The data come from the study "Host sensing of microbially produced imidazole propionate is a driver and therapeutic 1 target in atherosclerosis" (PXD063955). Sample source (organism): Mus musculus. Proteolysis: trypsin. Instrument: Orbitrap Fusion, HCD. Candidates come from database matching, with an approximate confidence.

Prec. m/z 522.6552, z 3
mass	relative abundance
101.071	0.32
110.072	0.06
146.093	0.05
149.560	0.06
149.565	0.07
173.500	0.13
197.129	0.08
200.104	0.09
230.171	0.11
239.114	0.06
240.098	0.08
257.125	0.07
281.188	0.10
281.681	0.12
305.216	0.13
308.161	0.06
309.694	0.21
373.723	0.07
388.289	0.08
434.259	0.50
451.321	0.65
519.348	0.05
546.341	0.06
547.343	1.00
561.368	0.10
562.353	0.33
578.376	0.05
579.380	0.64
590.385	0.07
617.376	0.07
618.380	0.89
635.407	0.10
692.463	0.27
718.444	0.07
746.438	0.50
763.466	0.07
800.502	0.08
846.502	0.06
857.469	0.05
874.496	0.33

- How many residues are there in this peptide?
  Number of residues: 8.

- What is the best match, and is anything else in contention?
  [TMTpro]-ELAQQIQK[TMTpro]
Confidence: 99%

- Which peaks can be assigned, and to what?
  imm Q 101.071 | int. AQ 200.104 | int. QQ 257.125 | y(2)-NH3(2+) 281.681 | tag ion 305.216 | b(1) 434.259 | y(1) 451.321 | a(2) 519.348 | b(2) 547.343 | y(2)-H2O 561.368 | y(2)-NH3 562.353 | y(2) 579.380 | a(3) 590.385 | b(3) 618.380 | y(3) 692.463 | a(4) 718.444 | b(4) 746.438 | a(5) 846.502 | b(5)-NH3 857.469 | b(5) 874.496

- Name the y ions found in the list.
  y1, y2 and y3.

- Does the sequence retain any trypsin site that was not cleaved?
  There are none.

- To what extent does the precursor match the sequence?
  Taking 522.6551 as the calculated m/z, the error equals +0.2 ppm.